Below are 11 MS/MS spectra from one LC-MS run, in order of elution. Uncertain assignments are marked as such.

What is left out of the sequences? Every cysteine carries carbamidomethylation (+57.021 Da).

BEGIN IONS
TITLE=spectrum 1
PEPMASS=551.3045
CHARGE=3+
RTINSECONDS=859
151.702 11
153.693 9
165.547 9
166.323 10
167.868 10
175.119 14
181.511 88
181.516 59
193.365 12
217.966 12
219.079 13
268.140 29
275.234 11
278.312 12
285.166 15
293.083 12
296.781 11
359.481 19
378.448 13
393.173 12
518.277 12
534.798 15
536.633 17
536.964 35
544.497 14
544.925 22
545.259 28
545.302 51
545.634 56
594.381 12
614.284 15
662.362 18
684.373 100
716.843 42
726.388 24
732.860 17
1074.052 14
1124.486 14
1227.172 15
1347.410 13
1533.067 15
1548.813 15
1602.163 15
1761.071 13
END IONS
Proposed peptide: QRPTTAAPQRPTTAR
Posterior probability: 90%
Next best: nothing close
Monoisotopic mass: 1650.8914 Da
Error: +0.2 ppm
Backbone bonds with an ion: 5 of 14
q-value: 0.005
Fragment assignments: 175.119 y1+ | 268.140 b2-NH3+ | 285.166 b2+ | 534.798 y10++ | 545.302 y5+ | 684.373 y13++ | 726.388 b7+

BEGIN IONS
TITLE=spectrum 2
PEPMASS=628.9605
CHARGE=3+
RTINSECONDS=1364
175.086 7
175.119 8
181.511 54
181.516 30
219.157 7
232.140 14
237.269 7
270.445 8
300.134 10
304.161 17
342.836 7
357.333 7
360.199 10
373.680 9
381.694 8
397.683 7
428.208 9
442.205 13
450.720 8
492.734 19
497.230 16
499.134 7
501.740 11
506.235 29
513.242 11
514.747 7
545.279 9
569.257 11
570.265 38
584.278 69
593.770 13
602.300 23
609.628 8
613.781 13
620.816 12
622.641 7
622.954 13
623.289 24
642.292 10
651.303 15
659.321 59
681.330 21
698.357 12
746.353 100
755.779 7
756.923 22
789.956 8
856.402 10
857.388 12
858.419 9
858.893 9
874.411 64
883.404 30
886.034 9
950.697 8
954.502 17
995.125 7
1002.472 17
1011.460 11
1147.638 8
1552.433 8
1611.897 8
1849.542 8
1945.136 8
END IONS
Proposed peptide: unidentified

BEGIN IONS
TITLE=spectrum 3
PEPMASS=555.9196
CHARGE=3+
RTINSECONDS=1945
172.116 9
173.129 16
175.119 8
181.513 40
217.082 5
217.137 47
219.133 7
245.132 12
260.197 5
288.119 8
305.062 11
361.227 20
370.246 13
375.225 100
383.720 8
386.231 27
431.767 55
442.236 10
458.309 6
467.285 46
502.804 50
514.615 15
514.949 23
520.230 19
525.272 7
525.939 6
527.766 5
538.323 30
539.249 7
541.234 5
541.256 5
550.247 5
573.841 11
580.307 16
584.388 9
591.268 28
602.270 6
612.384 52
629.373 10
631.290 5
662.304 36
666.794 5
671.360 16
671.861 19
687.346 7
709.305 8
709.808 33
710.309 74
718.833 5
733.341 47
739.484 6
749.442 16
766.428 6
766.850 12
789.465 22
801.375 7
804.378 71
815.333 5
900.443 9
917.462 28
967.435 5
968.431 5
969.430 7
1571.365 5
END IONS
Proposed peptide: unknown

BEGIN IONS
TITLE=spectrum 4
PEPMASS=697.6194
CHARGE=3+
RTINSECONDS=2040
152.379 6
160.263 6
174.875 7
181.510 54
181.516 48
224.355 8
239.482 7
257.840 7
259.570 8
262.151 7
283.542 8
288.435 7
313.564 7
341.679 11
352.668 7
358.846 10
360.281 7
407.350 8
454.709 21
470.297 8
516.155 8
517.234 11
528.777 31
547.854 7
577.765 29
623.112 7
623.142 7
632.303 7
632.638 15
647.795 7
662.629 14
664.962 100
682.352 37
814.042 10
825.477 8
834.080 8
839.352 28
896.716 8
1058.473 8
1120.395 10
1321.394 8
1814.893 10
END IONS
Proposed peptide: unknown

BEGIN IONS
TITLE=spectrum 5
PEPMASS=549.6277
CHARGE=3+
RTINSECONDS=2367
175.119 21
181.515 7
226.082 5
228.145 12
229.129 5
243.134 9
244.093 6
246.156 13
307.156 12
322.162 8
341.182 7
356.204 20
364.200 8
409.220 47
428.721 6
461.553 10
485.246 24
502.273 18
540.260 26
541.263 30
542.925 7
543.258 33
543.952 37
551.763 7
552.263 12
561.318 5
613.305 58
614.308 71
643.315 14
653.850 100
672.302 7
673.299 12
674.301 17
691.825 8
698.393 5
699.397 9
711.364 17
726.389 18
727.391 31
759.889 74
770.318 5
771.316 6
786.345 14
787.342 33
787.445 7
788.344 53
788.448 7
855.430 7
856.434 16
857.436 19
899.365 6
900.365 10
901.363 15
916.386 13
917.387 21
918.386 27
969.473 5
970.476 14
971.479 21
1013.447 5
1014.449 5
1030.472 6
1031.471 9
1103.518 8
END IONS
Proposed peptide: KPDPTREYVCLIR
Posterior probability: 85%
Next best: nothing close
Monoisotopic mass: 1645.8610 Da
Error: +0.2 ppm
Backbone bonds with an ion: 5 of 12
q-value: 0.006
Fragment assignments: 175.119 y1+ | 341.182 b3+ | 485.246 b8-H2O++ | 543.952 prec-NH3+++ | 561.318 y4+ | 653.850 y10++ | 711.364 y11++ | 759.889 y12++ | 969.473 b8-H2O+

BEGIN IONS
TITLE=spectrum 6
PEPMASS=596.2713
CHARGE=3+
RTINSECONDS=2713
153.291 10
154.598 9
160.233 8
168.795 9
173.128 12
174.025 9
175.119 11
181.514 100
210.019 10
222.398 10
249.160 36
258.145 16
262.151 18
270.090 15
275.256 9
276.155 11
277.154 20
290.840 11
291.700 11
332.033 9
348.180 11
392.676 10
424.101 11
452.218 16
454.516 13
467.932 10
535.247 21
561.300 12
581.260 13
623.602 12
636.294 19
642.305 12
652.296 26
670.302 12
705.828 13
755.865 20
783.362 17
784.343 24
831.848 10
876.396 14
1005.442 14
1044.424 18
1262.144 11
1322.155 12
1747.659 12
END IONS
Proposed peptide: unknown

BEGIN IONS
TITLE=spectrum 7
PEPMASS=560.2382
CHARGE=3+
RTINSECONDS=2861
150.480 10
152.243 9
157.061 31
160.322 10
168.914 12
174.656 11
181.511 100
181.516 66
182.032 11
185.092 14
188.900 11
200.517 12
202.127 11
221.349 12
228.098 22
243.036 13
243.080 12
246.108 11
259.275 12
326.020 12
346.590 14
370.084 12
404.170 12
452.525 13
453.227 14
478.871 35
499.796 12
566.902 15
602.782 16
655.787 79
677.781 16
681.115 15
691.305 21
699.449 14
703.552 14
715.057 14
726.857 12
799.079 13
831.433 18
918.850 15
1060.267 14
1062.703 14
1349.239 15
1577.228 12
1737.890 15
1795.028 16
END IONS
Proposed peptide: unknown

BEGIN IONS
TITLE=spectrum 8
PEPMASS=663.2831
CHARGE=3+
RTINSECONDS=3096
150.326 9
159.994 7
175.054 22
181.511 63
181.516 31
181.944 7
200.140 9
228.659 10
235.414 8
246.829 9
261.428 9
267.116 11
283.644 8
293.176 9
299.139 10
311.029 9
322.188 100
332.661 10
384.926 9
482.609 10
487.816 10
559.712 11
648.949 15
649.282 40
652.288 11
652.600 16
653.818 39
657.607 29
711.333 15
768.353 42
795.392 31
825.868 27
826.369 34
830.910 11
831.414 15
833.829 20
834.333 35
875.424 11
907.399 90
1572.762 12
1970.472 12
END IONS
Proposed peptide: not identified

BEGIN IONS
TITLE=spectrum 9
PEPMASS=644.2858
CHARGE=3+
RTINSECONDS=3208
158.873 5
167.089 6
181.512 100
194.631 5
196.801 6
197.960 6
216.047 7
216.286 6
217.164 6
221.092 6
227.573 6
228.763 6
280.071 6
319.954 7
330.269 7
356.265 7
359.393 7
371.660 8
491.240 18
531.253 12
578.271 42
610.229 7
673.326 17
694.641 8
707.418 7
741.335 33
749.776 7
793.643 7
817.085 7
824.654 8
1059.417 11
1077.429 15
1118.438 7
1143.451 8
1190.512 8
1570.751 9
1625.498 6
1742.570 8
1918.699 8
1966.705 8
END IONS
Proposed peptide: DGYHFESGPSLYSGMAGR
Posterior probability: 60%
Next best: nothing close
Fragment assignments: 491.240 y5+ | 578.271 y6+ | 741.335 y7+ | 1059.417 b10-H2O+ | 1077.429 b10+ | 1190.512 b11+

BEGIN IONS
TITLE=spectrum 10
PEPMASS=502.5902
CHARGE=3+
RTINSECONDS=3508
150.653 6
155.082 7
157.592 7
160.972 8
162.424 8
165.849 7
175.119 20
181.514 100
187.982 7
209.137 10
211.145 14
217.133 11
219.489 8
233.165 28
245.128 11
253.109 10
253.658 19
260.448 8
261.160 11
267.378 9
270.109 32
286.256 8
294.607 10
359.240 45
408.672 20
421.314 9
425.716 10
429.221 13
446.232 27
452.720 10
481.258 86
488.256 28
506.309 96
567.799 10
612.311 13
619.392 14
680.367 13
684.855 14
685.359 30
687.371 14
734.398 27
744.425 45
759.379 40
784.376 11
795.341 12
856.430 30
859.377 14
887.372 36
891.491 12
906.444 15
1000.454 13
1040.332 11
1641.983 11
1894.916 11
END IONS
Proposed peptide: M[+15.9949]FDRYSALFALR
Posterior probability: 85%
Next best: nothing close
Monoisotopic mass: 1504.7497 Da
Error: -0.6 ppm
Backbone bonds with an ion: 5 of 11
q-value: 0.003
Fragment assignments: 175.119 y1+ | 253.658 y4++ | 359.240 y3+ | 408.672 b6++ | 481.258 prec-CH4SO+++ | 506.309 y4+ | 619.392 y5+ | 859.377 a7+ | 887.372 b7+ | 1000.454 b8+

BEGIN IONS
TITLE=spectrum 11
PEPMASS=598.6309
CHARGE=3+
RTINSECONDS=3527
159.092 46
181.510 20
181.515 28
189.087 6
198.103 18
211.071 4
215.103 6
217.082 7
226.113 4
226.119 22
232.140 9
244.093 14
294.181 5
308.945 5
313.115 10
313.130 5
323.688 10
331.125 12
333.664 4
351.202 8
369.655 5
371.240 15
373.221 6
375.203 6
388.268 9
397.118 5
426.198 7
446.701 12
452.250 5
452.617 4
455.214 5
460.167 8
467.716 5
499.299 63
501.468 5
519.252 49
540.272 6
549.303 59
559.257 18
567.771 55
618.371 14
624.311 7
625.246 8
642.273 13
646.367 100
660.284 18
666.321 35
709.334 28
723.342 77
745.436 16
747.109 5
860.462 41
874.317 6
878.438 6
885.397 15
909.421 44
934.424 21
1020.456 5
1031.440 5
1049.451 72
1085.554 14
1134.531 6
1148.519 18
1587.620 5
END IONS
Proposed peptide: not identified

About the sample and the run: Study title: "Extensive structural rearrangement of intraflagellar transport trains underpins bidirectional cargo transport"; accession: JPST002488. Source organism: Chlamydomonas reinhardtii. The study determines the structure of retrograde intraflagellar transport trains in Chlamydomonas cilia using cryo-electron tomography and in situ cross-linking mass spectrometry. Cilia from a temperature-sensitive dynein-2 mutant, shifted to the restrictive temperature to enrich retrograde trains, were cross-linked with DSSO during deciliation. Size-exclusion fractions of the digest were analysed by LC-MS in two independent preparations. The proteins had been digested by trypsin. MS instrument: Orbitrap Eclipse.